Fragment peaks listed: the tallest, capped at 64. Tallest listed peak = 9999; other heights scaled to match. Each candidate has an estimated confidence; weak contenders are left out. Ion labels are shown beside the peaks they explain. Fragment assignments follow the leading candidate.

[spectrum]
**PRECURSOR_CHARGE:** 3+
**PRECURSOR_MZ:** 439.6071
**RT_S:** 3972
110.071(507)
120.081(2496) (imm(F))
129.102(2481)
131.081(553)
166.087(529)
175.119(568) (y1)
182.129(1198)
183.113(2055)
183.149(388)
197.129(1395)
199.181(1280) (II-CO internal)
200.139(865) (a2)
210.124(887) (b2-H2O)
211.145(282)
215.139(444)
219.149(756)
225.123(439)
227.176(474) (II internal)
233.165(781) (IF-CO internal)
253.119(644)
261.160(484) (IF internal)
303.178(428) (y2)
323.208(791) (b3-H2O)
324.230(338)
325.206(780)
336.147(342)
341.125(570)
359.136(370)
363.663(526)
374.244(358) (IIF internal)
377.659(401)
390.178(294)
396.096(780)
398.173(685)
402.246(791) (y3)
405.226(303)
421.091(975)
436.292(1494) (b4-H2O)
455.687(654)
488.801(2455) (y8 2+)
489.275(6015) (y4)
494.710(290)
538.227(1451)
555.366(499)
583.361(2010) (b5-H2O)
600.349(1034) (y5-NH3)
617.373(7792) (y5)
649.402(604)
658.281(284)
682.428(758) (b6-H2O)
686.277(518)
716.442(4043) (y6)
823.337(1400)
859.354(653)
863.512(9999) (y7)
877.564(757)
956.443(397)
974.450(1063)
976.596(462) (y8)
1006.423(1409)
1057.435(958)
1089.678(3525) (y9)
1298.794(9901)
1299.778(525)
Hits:
1. QVIIFVKSVQR, confident
Monoisotopic mass: 1315.7976 Da
Explained intensity: 56%
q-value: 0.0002
Protein match: ATP-dependent RNA helicase DDX39A (DDX39A, O00148)
Precursor neutral mass: 1315.799 Da
Order not shown by the fragments: Q1-V2

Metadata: Species sampled: Homo sapiens. Recorded for this sample: material: primary tumor tissue (colon); clinical group: colorectal adenocarcinoma; extract: HLA class I peptides (W6/32 immunoprecipitation). No protease step here; the peptides were measured undigested. MS/MS acquired on Orbitrap Ascend.